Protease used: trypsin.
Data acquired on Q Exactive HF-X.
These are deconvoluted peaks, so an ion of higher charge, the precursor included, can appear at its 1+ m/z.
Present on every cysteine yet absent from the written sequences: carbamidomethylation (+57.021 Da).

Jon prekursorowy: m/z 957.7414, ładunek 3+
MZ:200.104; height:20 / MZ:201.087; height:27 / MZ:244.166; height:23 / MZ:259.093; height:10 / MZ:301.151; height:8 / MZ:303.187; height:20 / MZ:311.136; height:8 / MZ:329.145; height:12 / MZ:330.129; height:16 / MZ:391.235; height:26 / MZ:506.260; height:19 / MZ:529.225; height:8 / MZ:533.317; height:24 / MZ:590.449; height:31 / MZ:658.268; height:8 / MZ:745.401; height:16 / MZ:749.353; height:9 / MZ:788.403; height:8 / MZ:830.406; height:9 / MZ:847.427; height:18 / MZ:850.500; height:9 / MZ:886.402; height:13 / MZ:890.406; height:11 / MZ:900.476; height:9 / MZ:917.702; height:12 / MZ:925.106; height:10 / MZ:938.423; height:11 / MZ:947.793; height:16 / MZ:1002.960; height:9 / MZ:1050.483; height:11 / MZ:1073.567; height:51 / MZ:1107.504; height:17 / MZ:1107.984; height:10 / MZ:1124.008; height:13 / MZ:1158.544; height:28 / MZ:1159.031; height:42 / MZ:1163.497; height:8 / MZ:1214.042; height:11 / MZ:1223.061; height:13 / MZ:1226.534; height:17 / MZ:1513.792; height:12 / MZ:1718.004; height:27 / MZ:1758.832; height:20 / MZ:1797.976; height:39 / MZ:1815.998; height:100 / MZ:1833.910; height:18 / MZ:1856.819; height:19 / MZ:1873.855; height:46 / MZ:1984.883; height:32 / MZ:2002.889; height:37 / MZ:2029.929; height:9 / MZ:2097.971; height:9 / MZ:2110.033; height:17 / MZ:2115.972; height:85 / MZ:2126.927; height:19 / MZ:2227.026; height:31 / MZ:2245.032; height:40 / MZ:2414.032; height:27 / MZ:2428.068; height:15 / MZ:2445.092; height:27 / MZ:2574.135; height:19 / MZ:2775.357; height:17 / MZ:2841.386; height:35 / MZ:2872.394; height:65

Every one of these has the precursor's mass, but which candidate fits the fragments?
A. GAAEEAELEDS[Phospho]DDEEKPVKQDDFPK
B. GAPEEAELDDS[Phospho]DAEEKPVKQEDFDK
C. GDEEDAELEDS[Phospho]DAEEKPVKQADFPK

A

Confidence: almost certain
Annotation:
mz,ion
200.104,b3
244.166,y2
301.151,a4
311.136,b4-H2O
329.145,b4
330.129,int(AEE)
391.235,y3
506.260,y4
529.225,b6
658.268,b7
749.353,y6
1073.567,y9
1158.544,y20-H3PO4^2
1163.497,y19-NH3^2
1223.061,y21-H3PO4^2
1758.832,y15-H3PO4
1856.819,y15
1873.855,y16-H3PO4
2002.889,y17-H3PO4
2115.972,y18-H3PO4
2245.032,y19-H3PO4
2414.032,y20
2445.092,y21-H3PO4
2574.135,y22-H3PO4